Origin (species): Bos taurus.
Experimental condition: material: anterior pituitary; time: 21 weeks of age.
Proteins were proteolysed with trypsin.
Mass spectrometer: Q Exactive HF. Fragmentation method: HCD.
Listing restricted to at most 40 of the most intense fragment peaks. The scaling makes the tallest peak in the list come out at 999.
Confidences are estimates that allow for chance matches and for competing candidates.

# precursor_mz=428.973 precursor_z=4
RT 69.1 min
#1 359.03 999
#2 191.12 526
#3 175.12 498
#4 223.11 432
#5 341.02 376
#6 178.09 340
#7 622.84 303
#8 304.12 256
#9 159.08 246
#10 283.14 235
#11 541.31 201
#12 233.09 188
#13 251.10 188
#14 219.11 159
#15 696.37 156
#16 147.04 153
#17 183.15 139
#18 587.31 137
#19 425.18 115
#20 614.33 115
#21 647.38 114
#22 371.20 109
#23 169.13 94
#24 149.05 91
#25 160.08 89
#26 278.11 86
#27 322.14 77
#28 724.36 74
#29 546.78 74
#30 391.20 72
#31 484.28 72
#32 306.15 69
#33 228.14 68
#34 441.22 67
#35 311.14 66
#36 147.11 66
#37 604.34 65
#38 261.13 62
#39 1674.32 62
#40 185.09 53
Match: YSAFYNLLHC[Carbamidomethyl]LRR
Posterior probability: 99%
Formula: C78H117N23O19S
Share of listed intensity explained: 39%
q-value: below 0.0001
Observed mass: 1711.863 Da
Peak assignments: 175.12 is y1 | 223.11 is a2 | 233.09 is b2-H2O | 251.10 is b2 | 306.15 is internal SAF | 322.14 is b3 | 371.20 is y5^2+ | 391.20 is internal YNL | 425.18 is internal FYN | 484.28 is y7^2+ | 541.31 is y8^2+ | 587.31 is y4-NH3 | 604.34 is y4 | 614.33 is y9-NH3^2+ | 622.84 is y9^2+ | 696.37 is y10^2+ | 724.36 is y5-NH3